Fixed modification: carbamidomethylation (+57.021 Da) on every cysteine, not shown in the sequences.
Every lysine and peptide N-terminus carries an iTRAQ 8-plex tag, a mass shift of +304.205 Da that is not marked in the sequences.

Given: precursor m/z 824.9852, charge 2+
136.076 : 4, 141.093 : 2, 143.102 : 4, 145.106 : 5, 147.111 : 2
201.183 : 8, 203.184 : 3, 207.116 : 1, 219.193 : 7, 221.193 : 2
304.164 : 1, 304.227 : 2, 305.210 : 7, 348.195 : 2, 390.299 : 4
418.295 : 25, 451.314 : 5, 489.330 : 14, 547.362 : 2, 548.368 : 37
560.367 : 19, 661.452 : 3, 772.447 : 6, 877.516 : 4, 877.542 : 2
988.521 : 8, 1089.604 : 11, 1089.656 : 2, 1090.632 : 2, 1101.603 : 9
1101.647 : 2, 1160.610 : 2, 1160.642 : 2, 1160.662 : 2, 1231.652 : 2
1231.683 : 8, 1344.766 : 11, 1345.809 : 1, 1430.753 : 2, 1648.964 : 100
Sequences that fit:
- IAAPDSEIPK | 0.99
Chemical formula: C60[13C]14H125N17[15N]2O22; Monoisotopic mass: 1647.9657 Da; Precursor mass error: -6.0 ppm; Bond coverage: 7 of 9; Observed mass: 1647.956 Da; Termini: one end was not made by the enzyme
Peak annotations: 1648.964 (prec) | 548.368 (y2) | 418.295 (b1) | 560.367 (b3) | 489.330 (b2) | 1089.604 (y7) | 1101.603 (b8) | 988.521 (b7) | 1231.683 (y9) | 305.210 (cleaved tag) | 772.447 (b5) | 451.314 (y1) | 390.299 (a1) | 661.452 (y3) | 1160.642 (y8)

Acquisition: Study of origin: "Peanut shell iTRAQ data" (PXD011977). The biological material was derived from Arachis hypogaea. The sample: run type: fraction series; material: shell; extract: high-pH reversed-phase peptide fraction; itraq channels: mixed treatment conditions. Protease: trypsin. The instrument used was TripleTOF 5600.